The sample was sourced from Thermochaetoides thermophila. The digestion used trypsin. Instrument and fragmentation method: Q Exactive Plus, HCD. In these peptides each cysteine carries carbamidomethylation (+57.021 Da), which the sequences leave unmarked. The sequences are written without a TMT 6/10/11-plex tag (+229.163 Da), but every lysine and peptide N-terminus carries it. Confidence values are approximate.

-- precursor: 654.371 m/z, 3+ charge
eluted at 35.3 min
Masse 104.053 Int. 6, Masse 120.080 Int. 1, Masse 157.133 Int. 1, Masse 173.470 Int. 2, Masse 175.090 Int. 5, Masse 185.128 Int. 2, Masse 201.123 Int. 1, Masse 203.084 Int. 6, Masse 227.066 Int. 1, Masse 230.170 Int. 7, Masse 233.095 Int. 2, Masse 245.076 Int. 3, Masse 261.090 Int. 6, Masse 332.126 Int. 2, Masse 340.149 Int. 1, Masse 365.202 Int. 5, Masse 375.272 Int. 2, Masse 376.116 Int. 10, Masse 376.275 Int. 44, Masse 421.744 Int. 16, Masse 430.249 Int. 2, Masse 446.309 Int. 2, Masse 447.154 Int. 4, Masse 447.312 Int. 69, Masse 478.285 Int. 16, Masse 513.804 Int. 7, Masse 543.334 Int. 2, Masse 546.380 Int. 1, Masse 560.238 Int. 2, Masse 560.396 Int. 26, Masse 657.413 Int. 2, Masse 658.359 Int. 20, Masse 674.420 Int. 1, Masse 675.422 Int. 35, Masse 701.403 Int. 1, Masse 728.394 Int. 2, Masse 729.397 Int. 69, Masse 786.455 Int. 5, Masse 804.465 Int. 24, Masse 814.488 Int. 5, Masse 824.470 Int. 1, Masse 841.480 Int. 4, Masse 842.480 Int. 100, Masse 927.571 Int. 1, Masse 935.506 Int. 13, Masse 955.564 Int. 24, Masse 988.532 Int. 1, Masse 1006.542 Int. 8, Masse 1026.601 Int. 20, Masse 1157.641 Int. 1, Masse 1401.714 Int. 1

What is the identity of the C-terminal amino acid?
The residue is lysine (K).

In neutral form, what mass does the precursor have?
Neutral mass: 1960.091 Da; formula: (m/z − 1.00728) × 3.

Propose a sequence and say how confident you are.
AELDALLAMEDLAK
ID confidence: 99%

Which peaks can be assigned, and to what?
immonium M 104.053 | internal AL-CO 157.133 | internal AM-CO 175.090 | internal AL 185.128 | internal AM 203.084 | internal ED-H2O 227.066 | tag ion 230.170 | internal ME-CO 233.095 | internal ED 245.076 | internal ME 261.090 | internal AME 332.126 | internal MED 376.116 | y1 376.275 | b2 430.249 | internal AMED 447.154 | y2 447.312 | b3 543.334 | y3 560.396 | y4-H2O 657.413 | b4 658.359 | y4 675.422 | a5 701.403 | b5 729.397 | y5-H2O 786.455 | y5 804.465 | a6 814.488 | b6-H2O 824.470 | b6 842.480 | a7 927.571 | y6 935.506 | b7 955.564 | y7-H2O 988.532 | y7 1006.542 | b8 1026.601 | b9 1157.641 | b11 1401.714

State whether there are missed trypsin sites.
Missed cleavages: none.

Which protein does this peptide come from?
Small COPII coat GTPase SAR1 (CTHT_0024190, G0S5B2, Chaetomium thermophilum), residues 108 to 121.

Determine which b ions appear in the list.
b2, b3, b4, b5, b6, b7, b8, b9 and b11.

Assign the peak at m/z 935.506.
At m/z 935.506 the ion is y6, which denotes the last 6 residues (MEDLAK), charge 1+.